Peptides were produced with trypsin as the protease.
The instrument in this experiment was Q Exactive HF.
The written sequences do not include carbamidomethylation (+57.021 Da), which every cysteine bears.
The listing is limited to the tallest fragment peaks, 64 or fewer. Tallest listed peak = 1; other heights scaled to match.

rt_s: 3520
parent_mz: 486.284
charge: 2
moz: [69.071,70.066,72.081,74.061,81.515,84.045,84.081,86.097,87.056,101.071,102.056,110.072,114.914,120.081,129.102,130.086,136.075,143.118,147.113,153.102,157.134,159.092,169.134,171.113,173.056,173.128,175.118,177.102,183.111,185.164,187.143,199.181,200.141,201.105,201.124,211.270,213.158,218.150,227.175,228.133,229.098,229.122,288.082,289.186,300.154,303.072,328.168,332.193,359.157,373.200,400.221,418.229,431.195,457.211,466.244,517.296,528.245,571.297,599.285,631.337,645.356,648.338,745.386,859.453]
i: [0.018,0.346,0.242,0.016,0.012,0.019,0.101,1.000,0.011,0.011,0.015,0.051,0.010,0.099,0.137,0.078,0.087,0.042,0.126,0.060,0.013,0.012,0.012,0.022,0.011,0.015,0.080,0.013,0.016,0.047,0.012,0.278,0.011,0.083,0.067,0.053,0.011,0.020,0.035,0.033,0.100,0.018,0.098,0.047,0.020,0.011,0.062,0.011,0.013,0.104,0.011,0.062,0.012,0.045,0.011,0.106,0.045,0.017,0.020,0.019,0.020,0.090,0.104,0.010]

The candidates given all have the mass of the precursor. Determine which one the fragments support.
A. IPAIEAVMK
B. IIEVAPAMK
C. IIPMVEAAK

Option: C; peptide: IIPMVEAAK. Matched ions (b and y): 1 for A, 4 for B and 9 for C.

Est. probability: 99%
Annotated peaks:
- 70.066: immonium P
- 72.081: immonium V
- 84.045: immonium E-H2O
- 84.081: immonium K-NH3
- 86.097: immonium L/I
- 102.056: immonium E
- 129.102: y1-H2O
- 130.086: y1-NH3
- 147.113: y1
- 199.181: a2
- 200.141: y2-H2O
- 201.105: y4-NH3++
- 201.124: y2-NH3
- 218.150: y2
- 227.175: b2
- 289.186: y3
- 300.154: int(VEA)
- 328.168: int(PMV)
- 373.200: y7++
- 400.221: y4-H2O
- 418.229: y4
- 431.195: int(MVEA)
- 457.211: int(PMVE)
- 517.296: y5
- 528.245: int(PMVEA)
- 599.285: int(PMVEAA)
- 648.338: y6
- 745.386: y7